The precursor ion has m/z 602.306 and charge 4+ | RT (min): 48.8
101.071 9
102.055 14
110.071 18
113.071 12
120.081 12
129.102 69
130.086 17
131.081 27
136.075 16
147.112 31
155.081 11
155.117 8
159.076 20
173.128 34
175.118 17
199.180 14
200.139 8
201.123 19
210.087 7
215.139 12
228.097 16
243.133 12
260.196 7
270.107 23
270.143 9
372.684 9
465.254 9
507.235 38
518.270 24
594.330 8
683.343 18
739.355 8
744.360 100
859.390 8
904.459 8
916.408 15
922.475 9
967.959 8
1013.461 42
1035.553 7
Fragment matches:
175.118,y1+ +R
518.270,y4+ +SQQ
744.360,y6+ +PE
372.684,y6++
859.390,y7+ +D
916.408,y8+ +G
1013.461,y9+ +P
507.235,y9++
739.355,y14++
967.959,y18++
683.343,y19+++ +I
159.076,b2+ +AS
465.254,b9++
228.097,b3-H2O+
131.081,a2+
155.081,internal PG
173.128,internal SL-CO
200.139,internal AK
201.123,internal SL
215.139,internal IE-CO
243.133,internal IE
270.107,internal PGD
101.071,Q immonium
102.055,E immonium
110.071,H immonium
Peptide: ASSLIEEAKKAAGHPGDPESQQR [0.90]
Mods: none
Protein: Talin-1 (TLN1, Q9Y490)
Residues: 1162-1184
Organism: Homo sapiens
Neutral mass: 2405.195 Da
Order not shown by the fragments: A1-S2, S3-L4, E6-K9, K10-H14, P18-E19, S20-Q22

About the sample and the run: Source organism: Homo sapiens. Recorded for this sample: material: peripheral blood mononuclear cells; treatment: inflammatory stimulation plus dexamethasone; extract: cytoplasmic proteins. Proteolysis: trypsin. The data were collected using HCD fragmentation.